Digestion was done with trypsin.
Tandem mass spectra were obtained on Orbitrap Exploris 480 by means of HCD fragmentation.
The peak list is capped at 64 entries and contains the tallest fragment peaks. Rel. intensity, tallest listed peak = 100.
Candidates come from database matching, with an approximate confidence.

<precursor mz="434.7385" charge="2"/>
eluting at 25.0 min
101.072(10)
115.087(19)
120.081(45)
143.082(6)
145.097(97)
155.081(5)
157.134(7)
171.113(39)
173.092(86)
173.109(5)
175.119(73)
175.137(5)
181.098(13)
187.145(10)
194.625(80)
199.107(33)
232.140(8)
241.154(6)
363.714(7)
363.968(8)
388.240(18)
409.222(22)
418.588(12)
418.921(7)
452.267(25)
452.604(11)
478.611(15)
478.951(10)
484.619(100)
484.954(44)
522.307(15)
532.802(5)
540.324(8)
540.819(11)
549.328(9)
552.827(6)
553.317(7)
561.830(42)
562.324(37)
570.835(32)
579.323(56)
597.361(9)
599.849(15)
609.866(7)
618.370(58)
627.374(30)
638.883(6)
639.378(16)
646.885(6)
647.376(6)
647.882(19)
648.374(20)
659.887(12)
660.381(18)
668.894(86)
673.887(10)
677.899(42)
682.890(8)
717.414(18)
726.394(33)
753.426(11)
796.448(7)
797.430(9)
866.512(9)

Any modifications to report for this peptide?
No reportable modification.

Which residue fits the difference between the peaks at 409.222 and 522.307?
The difference is 113.085, which corresponds to leucine or isoleucine (L/I), residue mass 113.084.

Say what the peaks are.
175.119 [y1 +R], 409.222 [y3 +AY], 522.307 [y4 +I], 579.323 [y5 +G], 726.394 [y6 +F], 797.430 [y7 +A], 143.082 [b2 +AA], 115.087 [a2], 120.081 [immonium F]

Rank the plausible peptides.
1) AAFGIAYR	99%

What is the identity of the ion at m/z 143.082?
The peak at m/z 143.082 is the ion b2, which here means the first 2 residues (AA), charge 1+.

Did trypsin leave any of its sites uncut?
Missed cleavages: none.

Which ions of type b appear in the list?
b2.

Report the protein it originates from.
L-fuculokinase (fucK, B2UN37), residues 451 to 458.